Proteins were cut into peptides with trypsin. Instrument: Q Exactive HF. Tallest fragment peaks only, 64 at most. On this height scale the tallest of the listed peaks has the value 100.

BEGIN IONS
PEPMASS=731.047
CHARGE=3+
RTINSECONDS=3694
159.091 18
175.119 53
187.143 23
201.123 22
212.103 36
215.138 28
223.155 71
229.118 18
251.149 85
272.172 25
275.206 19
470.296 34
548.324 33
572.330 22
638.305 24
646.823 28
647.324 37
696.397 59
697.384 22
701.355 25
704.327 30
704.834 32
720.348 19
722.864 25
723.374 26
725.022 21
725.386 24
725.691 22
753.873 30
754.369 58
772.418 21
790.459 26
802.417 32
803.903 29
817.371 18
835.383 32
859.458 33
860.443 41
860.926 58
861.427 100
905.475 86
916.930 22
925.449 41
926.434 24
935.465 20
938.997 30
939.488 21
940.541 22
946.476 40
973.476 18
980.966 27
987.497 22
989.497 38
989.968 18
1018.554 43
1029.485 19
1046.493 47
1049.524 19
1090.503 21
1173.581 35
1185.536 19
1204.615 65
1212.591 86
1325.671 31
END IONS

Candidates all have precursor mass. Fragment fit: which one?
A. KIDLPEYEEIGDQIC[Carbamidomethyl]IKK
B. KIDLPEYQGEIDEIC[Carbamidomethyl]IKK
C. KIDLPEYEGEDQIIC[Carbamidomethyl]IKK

Answer: B
In terms of matched b and y ions, the counts are 6 for A, 13 for B and 6 for C.

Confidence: 0.99
Identified fragments: 275.206 y2 | 470.296 b4 | 548.324 y4 | 696.397 b6 | 701.355 b12++ | 725.386 p-NH3+++ | 790.459 y6 | 803.903 y13-H2O++ | 859.458 b7 | 861.427 y14++ | 905.475 y7 | 987.497 b8 | 1018.554 y8 | 1173.581 b10 | 1204.615 y10